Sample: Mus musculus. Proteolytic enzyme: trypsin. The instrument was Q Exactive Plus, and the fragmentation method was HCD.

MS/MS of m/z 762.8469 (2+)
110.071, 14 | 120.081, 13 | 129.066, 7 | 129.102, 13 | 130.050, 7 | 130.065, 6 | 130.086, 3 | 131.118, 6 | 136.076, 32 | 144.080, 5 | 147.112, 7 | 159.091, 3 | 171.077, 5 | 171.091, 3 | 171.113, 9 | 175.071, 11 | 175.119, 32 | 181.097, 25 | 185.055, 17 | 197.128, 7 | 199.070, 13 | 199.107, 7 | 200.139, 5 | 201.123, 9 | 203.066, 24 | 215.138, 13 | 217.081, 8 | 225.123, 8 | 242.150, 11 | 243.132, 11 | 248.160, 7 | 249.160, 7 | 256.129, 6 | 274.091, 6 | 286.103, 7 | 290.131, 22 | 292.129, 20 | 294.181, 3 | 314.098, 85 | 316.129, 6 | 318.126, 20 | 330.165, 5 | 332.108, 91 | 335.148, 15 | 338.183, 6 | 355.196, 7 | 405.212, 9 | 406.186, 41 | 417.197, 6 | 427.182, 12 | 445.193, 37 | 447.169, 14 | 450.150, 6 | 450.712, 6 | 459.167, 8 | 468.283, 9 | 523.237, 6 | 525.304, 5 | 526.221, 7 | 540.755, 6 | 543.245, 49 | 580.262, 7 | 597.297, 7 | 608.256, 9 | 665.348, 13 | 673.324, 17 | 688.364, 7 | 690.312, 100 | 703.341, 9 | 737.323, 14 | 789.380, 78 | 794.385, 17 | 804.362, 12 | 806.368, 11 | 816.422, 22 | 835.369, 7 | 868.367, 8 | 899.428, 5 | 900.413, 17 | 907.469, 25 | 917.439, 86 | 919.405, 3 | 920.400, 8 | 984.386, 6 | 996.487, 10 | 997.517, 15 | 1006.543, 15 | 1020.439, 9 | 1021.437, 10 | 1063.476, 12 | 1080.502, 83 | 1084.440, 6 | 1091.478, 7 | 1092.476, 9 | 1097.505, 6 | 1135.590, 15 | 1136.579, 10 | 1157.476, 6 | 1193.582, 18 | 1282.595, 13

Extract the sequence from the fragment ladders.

The precursor m/z of 762.8469 at charge 2+ translates to a neutral mass of 1523.679 Da.

Series: y; read from: C-terminus; start: water plus a proton (19.018):
y1 175.119: +156.101 = R
y2 335.148: +160.029 = C(+57.02)
y3 406.186: +71.038 = A
y4 543.245: +137.059 = H
y5 690.312: +147.067 = F
y6 789.380: +99.068 = V
y7 917.439: +128.059 = Q
y8 1080.502: +163.063 = Y
y9 1193.582: +113.080 = L/I
From the last y ion to the intact peptide (MH+): 331.10 = an open gap

Take a proton (1.007) as the start and read the b series from the N-terminus:
b2 203.066: +202.059 = maybe A + M, or D + S; order not shown
b3 332.108: +129.042 = E
b4 445.193: +113.085 = L/I
b5 608.256: +163.063 = Y

These singly charged ions give only part of the sequence: <202.059>ELYQVFHAC[+57.0215]R. Mass does not tell L from I, so L stands for either.

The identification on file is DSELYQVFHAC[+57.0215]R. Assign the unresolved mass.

202.059 Da is DS, whose residues add up to 202.059.
Whole peptide: calculated 1523.683 Da, measured 1523.679.

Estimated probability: 0.99
Fragment annotation:
y5: 690.312
b3: 332.108
y7: 917.439
b3-H2O: 314.098
y8: 1080.502
y6: 789.380
y4: 543.245
y3: 406.186
b4: 445.193
Y immonium: 136.076
y1: 175.119
b2: 203.066
internal YQ: 292.129
y2-NH3: 318.126
y9: 1193.582
b2-H2O: 185.055
y7-NH3: 900.413
y2: 335.148
H immonium: 110.071
F immonium: 120.081
internal SE-H2O: 199.070
internal EL-CO: 215.138
b4-H2O: 427.182
y8-NH3: 1063.476
internal EL: 243.132
a2: 175.071
b5: 608.256
internal LYQ: 405.212
internal EL-H2O: 225.123
internal SE: 217.081
a5: 580.262
y4-NH3: 526.221
y9²⁺: 597.297
a4: 417.197
y7-NH3²⁺: 450.712
y8²⁺: 540.755
internal SEL: 330.165